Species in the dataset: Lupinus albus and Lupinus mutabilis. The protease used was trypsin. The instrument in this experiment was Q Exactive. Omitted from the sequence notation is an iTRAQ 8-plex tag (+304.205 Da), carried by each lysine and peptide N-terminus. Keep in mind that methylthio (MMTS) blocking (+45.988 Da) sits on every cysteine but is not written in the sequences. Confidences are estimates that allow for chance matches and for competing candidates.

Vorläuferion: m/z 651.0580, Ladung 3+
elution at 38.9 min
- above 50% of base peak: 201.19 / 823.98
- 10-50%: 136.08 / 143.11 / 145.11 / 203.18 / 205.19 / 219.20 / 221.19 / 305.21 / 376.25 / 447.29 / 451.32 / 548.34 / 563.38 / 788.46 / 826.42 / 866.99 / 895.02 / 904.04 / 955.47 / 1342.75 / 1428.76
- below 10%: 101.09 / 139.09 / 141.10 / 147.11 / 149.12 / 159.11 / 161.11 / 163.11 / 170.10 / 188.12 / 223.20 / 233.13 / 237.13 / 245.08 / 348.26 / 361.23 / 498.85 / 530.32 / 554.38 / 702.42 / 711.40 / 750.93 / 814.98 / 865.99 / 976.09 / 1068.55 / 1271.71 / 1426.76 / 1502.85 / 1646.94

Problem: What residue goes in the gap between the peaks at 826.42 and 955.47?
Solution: Gap of 129.05 observed, consistent with residue mass 129.04 for glutamate (E).

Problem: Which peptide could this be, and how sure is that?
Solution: AATYDEIKK (near certain, 99%)

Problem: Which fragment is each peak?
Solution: y1+ 451.32; y3++ 498.85; y4++ 563.38; y6++ 702.42; y8++ 788.46; b1+ 376.25; b2+ 447.29; b3+ 548.34; b4+ 711.40; b5+ 826.42; b6+ 955.47; b7+ 1068.55; b8++ 750.93; y4-H2O++ 554.38; b3-H2O+ 530.32; a1+ 348.26; Y immonium 136.08; cleaved tag 305.21

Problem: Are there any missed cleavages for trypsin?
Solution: missed=1; after K8.

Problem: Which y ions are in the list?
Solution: y1, y3, y4, y6 and y8.